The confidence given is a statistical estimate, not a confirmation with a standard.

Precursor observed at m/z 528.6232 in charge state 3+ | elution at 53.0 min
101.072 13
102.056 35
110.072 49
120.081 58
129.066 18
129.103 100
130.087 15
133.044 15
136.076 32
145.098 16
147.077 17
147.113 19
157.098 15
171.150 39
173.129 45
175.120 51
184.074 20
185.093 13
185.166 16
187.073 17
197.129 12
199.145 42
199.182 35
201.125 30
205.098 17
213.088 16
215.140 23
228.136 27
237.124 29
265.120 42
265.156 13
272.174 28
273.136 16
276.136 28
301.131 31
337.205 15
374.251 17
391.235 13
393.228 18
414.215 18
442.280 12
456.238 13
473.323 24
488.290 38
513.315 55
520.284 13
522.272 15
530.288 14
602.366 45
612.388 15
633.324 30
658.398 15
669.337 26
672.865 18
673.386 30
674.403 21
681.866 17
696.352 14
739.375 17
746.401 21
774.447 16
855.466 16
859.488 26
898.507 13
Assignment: HYILPDATAEVAKR - 99%
Mods: none; Formula: C71H114N20O21; Mass error: +0.6 ppm; Intensity explained: 25%; Cleavages seen: 9 of 13; Measured neutral mass: 1582.848 Da; Order not fixed by the main ion series: H1-Y2, L4-D6, A12-K13
Explained peaks:
ion	m/z
y1	175.120
y3	374.251
y4	473.323
y5	602.366
y6^2+	337.205
y7	774.447
b2	301.131
b3	414.215
b6	739.375
b8^2+	456.238
y10-18^2+	520.284
a2	273.136
imm. E	102.056
imm. H	110.072
imm. Y	136.076

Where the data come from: The sample was sourced from Marchantia polymorpha. Digestion enzyme: trypsin. Fragment spectra were generated by HCD and measured on Q Exactive.